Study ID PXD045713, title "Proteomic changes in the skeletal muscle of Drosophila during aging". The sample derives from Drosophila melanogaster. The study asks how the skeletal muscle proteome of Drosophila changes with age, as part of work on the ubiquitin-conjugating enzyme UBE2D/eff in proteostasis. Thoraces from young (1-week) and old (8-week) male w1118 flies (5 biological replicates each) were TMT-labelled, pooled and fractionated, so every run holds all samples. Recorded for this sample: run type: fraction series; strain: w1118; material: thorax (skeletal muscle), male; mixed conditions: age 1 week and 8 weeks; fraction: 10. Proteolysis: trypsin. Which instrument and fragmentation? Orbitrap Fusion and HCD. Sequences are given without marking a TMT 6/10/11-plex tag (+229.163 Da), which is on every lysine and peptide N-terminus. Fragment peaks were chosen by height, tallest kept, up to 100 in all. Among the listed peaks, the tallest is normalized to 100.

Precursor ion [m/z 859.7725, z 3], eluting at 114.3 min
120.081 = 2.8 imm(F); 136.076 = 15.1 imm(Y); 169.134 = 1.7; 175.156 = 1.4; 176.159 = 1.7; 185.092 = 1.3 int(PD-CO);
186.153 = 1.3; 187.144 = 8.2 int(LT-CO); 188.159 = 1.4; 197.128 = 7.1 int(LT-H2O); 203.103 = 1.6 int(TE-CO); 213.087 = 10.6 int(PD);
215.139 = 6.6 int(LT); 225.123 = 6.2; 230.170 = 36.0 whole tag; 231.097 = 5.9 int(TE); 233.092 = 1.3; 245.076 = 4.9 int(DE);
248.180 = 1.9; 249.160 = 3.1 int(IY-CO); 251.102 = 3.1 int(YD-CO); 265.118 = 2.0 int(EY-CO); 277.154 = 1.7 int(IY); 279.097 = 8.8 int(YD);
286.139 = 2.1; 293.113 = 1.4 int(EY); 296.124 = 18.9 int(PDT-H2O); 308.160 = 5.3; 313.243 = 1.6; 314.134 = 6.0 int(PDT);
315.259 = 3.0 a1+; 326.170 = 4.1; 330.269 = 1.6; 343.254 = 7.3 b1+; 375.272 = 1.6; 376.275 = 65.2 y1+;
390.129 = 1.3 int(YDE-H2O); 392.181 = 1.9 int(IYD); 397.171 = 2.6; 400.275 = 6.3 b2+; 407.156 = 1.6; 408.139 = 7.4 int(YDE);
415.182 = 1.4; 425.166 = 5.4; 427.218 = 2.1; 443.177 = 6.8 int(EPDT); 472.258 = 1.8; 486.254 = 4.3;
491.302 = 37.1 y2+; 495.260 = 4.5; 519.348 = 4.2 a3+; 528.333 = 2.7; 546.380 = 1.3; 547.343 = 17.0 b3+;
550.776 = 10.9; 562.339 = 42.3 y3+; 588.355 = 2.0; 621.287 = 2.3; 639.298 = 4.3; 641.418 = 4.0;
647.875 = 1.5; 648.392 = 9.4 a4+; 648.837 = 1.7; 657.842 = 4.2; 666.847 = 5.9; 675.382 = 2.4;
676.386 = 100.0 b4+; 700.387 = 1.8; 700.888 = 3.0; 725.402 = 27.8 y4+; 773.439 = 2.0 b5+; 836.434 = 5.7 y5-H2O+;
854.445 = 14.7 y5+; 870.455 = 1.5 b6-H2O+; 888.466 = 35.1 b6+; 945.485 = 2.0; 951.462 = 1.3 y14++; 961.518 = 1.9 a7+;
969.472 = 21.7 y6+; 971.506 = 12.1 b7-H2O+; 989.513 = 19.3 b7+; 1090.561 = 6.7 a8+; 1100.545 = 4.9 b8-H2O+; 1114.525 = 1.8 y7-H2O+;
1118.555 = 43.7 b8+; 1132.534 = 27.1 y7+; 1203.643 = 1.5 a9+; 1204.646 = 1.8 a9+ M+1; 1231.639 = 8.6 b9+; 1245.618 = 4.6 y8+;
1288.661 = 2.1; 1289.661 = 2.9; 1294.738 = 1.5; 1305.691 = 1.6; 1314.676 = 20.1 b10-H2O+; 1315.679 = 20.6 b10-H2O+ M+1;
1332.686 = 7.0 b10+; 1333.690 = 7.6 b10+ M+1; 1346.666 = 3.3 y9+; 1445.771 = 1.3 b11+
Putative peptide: LGFEPDTELTIYDEYADK
Match confidence: 99%
Mods: only the fixed ones
Share of listed intensity explained: 87%
Cleavages seen: 17 of 17
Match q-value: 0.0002
Protein match: Ubiquitin carboxyl-terminal hydrolase 7 (Usp7, Q9VYQ8)
Residues: 746-763
Precursor neutral mass: 2576.296 Da